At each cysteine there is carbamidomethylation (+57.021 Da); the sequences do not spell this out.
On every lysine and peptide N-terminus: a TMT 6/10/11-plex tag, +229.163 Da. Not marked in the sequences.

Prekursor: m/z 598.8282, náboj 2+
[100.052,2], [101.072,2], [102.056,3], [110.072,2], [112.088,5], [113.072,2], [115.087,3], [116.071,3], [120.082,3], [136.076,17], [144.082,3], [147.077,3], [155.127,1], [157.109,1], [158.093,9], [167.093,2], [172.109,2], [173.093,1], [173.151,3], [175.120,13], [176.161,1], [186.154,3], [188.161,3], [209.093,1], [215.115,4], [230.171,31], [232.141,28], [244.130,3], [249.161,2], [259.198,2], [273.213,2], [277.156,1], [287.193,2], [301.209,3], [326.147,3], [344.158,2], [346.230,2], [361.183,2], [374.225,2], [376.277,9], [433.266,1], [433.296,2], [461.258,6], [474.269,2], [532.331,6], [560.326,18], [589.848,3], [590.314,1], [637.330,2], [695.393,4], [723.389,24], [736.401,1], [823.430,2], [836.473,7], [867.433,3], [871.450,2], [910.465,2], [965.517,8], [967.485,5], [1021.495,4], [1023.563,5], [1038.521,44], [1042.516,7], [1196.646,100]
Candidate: GSSVYIEGR (almost certain)
Modifications: only the fixed ones | Formula: C49[13C]4H86N13[15N]O17 | Monoisotopic mass: 1195.6400 Da | Error: +1.5 ppm | Species: Cupriavidus necator | Stretches of unproven order: none
Interpreted peaks: {"y1": 175.120, "y2": 232.141, "y3": 361.183, "y4": 474.269, "y5": 637.330, "y6": 736.401, "y7": 823.430, "y8": 910.465, "b1": 287.193, "b2": 374.225, "b3": 461.258, "b4": 560.326, "b5": 723.389, "b6": 836.473, "b7": 965.517, "y1-H2O": 157.109, "y1-NH3": 158.093, "y2-NH3": 215.115, "y3-NH3": 344.158, "a1": 259.198, "a2": 346.230, "a3": 433.266, "a4": 532.331, "a5": 695.393, "p-NH3²⁺": 590.314, "p": 1196.646, "imm E": 102.056, "imm R-NH3": 112.088, "imm Y": 136.076, "whole tag": 230.171}

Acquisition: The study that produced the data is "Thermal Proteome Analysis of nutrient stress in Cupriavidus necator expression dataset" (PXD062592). Derived from Cupriavidus necator H16. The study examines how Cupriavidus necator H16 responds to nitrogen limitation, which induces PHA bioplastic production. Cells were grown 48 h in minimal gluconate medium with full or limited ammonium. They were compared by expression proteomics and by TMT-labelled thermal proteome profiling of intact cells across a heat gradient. Recorded for this sample: strain: H16; material: cells. The enzyme used for digestion was trypsin. Mass spectrometer used: Q Exactive. Charge deconvolution was applied to those fragments whose charge was readable.